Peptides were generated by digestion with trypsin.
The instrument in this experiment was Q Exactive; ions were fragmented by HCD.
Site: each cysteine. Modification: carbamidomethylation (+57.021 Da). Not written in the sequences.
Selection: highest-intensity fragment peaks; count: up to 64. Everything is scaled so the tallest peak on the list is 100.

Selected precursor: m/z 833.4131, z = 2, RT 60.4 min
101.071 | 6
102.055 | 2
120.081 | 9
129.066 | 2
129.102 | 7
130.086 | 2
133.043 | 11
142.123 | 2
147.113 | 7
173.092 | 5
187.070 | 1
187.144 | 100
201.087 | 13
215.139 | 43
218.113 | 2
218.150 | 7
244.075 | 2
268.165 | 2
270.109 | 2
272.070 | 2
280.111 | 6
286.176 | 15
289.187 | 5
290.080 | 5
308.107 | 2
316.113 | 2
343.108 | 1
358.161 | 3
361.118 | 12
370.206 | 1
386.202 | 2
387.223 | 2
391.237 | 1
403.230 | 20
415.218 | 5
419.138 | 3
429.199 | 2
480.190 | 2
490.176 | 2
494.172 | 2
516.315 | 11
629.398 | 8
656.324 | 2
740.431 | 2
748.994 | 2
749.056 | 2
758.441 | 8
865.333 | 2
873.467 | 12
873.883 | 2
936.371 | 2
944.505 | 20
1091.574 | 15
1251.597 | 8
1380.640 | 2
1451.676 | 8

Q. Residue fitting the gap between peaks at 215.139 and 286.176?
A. With a residue mass of 71.037, alanine (A) matches the gap of 71.037.

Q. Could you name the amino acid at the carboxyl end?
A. Lysine (K)

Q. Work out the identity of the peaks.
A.
E immonium	102.055
F immonium	120.081
y1-H2O	129.102
y1-NH3	130.086
C(cam) immonium	133.043
y1	147.113
AE-CO internal	173.092
AD internal	187.070
a2	187.144
AE internal	201.087
b2	215.139
y2	218.150
b3-H2O	268.165
EC-H2O internal	272.070
CF-CO internal	280.111
b3	286.176
y3	289.187
EC internal	290.080
CF internal	308.107
ADE internal	316.113
AEC-H2O internal	343.108
DEL internal	358.161
AEC internal	361.118
INAA internal	370.206
y4-NH3	386.202
a4	387.223
y4	403.230
b4	415.218
ADEL internal	429.199
CFAD internal	494.172
y5	516.315
y6	629.398
y7-H2O	740.431
y7	758.441
y8	873.467
y9	944.505
y10	1091.574
y11	1251.597
y12	1380.640
y13	1451.676

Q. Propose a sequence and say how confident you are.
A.
1) TIAECFADELINAAK | 99%

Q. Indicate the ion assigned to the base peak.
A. The m/z 187.144 peak is a2, meaning the first 2 residues (TI), charge 1+, minus CO.